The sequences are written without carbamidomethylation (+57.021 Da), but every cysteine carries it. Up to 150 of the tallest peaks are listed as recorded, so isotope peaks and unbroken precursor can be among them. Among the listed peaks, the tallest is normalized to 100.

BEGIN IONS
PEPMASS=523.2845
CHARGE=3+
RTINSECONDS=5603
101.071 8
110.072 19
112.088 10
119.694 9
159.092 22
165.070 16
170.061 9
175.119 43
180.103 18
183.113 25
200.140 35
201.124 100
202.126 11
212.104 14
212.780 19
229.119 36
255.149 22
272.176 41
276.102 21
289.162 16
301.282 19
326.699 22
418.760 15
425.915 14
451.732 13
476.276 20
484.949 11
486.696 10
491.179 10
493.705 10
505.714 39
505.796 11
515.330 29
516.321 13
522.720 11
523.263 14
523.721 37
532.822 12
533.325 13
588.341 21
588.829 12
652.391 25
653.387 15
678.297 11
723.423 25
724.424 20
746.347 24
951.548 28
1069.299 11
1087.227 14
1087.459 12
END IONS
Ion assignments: y1 +R at 175.119 | y4 +NIL at 515.330 | y5 +H at 652.391 | y5(2+) at 326.699 | y6 +A at 723.423 | y7(2+) +L at 418.760 | y8 +N(deam) at 951.548 | y8(2+) at 476.276 | y9(2+) +L at 532.822 | b2 +N(deam)L at 229.119 | y10-NH3(2+) at 588.341 | a2 at 201.124 | internal M(ox)Q at 276.102 | Imm-Q at 101.071 | Imm-H at 110.072 | Imm-R-NH3 at 112.088 | a2+i at 202.126 | y9(2+)+i at 533.325 | y6+i at 724.424
Ranked matches:
1. N(deam)LM(ox)QLN(deam)LAHNILR | very likely
Modifications: deamidation on N1, oxidation on M3 and deamidation on N6 | Molecular formula: C67H114N20O21S | Monoisotopic mass: 1566.8188 Da | Matched intensity: 46% | Cleavages seen: 8 of 12 | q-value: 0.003 | Measured neutral mass: 1566.832 Da | Residues the ladder does not order: N1-L2, M3-Q4, N10-L12

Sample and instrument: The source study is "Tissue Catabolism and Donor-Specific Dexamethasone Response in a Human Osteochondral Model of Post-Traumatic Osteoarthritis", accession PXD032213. Origin (species): Homo sapiens. Recorded for this sample: material: articular cartilage; clinical group: normal (Collins grade 0-1); treatment: no treatment; time: 21 days culture; medium: low-glucose phenol red-free DMEM. The digesting enzyme was trypsin. The instrument in this experiment was Q Exactive HF-X; ions were fragmented by HCD.